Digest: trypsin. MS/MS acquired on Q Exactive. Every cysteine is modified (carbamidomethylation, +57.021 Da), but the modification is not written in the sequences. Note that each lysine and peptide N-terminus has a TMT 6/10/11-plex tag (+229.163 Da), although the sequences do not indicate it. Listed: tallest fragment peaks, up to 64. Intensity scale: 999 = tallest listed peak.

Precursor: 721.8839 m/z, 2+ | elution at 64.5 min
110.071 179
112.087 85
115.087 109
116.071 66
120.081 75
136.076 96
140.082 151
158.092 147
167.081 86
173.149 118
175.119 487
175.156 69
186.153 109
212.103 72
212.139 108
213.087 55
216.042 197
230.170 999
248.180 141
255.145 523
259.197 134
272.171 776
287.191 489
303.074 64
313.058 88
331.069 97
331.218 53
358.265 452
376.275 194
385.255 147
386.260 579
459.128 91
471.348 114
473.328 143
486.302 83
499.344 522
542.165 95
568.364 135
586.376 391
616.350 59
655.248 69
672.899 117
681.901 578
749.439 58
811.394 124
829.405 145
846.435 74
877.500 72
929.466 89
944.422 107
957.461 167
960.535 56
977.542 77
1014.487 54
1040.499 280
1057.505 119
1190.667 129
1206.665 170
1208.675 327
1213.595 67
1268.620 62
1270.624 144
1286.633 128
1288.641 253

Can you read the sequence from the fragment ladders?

The neutral mass of the precursor (m/z 721.8839, 2+) is 1441.753 Da.

y-ion ladder, read starting at the C-terminus, from H2O plus a proton (19.018):
y1 175.119: +156.101 = R
y2 272.171: +97.052 = P
y3 385.255: +113.084 = L/I
y4 486.302: +101.047 = T
y? 944.422: +458.120 = a stretch that the mass alone does not identify
y? 1057.505: +113.083 = L/I
Delta (MH+ - last y): 385.26 = a gap that may be R, or G + V, after taking off the terminal +229.16 (this step gives no order)

b series, read from the N-terminus, beginning at a proton (1.007):
b1 287.191: +286.184 = G with the terminal +229.16
b2 386.260: +99.069 = V
b3 499.344: +113.084 = L/I
b4 586.376: +87.032 = S
b5 829.405: +243.029 = Y(+79.97)
b6 957.461: +128.056 = Q

GVISY(ph)QTLPR matches; calculated mass 1441.753 Da. Telling L from I takes more than these masses.

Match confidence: 0.95
Matched peaks: 112.087 (imm. R-NH3); 136.076 (imm. Y); 158.092 (y1-NH3); 175.119 (y1); 216.042 (imm. Y(ph)); 230.170 (tag ion); 255.145 (y2-NH3); 259.197 (a1); 272.171 (y2); 287.191 (b1); 303.074 (internal SY(ph)-CO); 313.058 (internal SY(ph)-H2O); 331.069 (internal SY(ph)); 358.265 (a2); 385.255 (y3); 386.260 (b2); 459.128 (internal SY(ph)Q); 471.348 (a3); 486.302 (y4); 499.344 (b3); 568.364 (b4-H2O); 586.376 (b4); 672.899 (prec-H3PO4 2+); 811.394 (b5-H2O); 829.405 (b5); 929.466 (a6); 944.422 (y7); 957.461 (b6); 1040.499 (b7-H2O); 1057.505 (y8)